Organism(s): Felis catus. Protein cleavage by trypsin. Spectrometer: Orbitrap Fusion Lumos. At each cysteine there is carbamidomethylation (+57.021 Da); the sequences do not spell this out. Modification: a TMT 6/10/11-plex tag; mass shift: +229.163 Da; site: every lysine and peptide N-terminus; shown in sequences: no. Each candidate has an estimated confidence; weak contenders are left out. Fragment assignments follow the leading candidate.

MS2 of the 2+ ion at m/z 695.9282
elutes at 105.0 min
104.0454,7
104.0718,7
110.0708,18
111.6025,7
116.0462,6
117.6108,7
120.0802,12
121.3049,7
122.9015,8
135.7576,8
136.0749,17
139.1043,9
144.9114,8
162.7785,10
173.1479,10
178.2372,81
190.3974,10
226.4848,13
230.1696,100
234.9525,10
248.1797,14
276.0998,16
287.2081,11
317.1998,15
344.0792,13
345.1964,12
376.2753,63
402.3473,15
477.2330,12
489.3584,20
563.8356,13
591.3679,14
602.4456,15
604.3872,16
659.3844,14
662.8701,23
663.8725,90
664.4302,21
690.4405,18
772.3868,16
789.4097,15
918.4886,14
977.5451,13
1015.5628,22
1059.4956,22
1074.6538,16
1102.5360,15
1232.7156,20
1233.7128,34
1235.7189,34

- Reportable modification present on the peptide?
  Modifications to report: none.

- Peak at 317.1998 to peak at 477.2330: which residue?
  gap=160.0332; residue=cysteine (C) with carbamidomethylation; residue mass=160.0306

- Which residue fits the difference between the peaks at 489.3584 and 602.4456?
  The gap equals 113.0872 and corresponds to leucine or isoleucine (L/I), which has a residue mass of 113.0841.

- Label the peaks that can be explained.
  376.2753 [y1 +K], 489.3584 [y2 +L], 602.4456 [y3 +L], 1074.6538 [y8], 317.1998 [b1 +S], 477.2330 [b2 +C], 789.4097 [b6], 230.1696 [tag ion]

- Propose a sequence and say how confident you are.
  SCLAAGLLK
Est. probability: 98%

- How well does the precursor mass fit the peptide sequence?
  Computed m/z 695.9283, giving -0.1 ppm error.